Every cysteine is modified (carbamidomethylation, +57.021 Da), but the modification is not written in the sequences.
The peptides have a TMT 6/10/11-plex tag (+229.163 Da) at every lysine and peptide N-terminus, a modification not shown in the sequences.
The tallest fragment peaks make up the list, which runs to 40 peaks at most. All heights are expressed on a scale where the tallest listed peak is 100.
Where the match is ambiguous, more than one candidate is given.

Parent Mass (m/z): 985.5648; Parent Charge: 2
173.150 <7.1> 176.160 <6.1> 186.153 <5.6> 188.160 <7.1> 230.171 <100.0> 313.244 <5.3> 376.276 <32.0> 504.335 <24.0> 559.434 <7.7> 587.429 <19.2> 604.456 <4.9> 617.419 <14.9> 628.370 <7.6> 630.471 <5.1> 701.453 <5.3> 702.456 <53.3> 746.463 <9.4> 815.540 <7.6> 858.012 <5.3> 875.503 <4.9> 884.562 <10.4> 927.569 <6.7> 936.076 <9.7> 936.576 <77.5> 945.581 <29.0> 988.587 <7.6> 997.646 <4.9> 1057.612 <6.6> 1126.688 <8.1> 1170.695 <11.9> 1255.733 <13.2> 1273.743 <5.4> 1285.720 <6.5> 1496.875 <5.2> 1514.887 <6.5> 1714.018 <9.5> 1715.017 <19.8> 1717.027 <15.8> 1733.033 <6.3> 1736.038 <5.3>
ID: KDLS[Phospho]LEEIQK (confident, 99%)
Modified residues: phosphorylation on S4 | Theoretical neutral mass: 1969.1105 Da | Precursor mass error: +2.3 ppm | Matched intensity: 72% | Bond coverage: 9 of 9 | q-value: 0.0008 | Precursor neutral mass: 1969.115 Da | Residues whose order the peaks leave open: none
Matched peaks:
230.171	cleaved tag
936.576	precursor-H3PO4++
702.456	b2
376.276	y1
504.335	y2
587.429	b1
617.419	y3
1255.733	b7-H3PO4
1170.695	y8-H3PO4
884.562	b4-H3PO4
746.463	y4
1126.688	b6-H3PO4
559.434	a1
815.540	b3
988.587	y6
628.370	b7-H3PO4++
1057.612	y7-H3PO4
1285.720	y9-H3PO4
1496.875	b9-H3PO4
997.646	b5-H3PO4
875.503	y5

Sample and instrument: The biological source of the sample is Mus musculus. Sample conditions: material: cultured cortical neurons; time: 14-15 days in vitro; medium: Basal Medium Eagle with B-27, FBS, glucose, L-glutamine; extract: phosphopeptide enrichment; mixed conditions: control vector (channels 126-128C) and Slk knockdown shRNA (channels 129N-131). Proteolysis was carried out with trypsin. Instrument: Q Exactive (fragmentation by HCD).